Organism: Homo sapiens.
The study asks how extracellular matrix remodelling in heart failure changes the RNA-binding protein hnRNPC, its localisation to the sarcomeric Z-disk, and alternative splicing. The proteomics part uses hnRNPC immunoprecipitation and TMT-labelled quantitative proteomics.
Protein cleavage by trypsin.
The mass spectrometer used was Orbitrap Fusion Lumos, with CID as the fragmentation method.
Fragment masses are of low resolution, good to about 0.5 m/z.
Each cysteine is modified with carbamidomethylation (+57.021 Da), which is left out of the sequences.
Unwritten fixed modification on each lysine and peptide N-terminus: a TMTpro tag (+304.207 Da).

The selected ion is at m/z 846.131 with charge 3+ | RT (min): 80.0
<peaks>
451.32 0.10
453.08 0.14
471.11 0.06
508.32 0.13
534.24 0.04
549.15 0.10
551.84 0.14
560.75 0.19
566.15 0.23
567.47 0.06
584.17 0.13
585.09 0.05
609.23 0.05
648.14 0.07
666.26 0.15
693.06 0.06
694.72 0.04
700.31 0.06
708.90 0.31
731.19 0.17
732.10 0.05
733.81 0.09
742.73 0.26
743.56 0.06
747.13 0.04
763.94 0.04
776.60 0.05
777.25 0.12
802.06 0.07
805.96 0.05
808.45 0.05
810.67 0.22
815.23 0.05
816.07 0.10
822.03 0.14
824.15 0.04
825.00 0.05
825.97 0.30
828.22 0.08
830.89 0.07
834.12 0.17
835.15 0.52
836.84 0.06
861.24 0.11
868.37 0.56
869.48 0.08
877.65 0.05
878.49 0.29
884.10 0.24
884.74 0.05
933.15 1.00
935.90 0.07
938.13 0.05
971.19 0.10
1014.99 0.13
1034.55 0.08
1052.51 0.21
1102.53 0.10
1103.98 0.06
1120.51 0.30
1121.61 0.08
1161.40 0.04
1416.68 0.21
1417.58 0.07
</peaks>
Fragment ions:
| m/z | ion |
|---|---|
| 451.32 | y1 |
| 508.32 | y2 |
| 609.23 | y3 |
| 666.26 | y4 |
| 1120.51 | y8 |
| 560.75 | y8^2 |
| 742.73 | y12^2 |
| 835.15 | y14^2 |
| 868.37 | b5 |
| 1052.51 | b7 |
| 1416.68 | b11 |
| 708.90 | b11^2 |
| 822.03 | b13^2 |
| 935.90 | b15^2 |
| 1014.99 | b17^2 |
| 1102.53 | y8-H2O |
| 733.81 | y12-H2O^2 |
| 825.97 | y14-H2O^2 |
| 933.15 | y16-H2O^2 |
| 869.48 | b5 iso1 |
| 1121.61 | y8 iso1 |
| 1417.58 | b11 iso1 |
Sequences that fit:
- N[Deamidated]SFTIPSPPGIPEEVGTGK (confidence 85%)
- none of these (confidence 15%)
Calculated mass: 2535.3718 Da
Matched intensity: 57%
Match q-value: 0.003
Protein: Titin (TTN, Q8WZ42)
Observed mass: 2535.371 Da
Order not shown by the fragments: N1-I5, P6-S7, P8-I11, P12-E13, E14-V15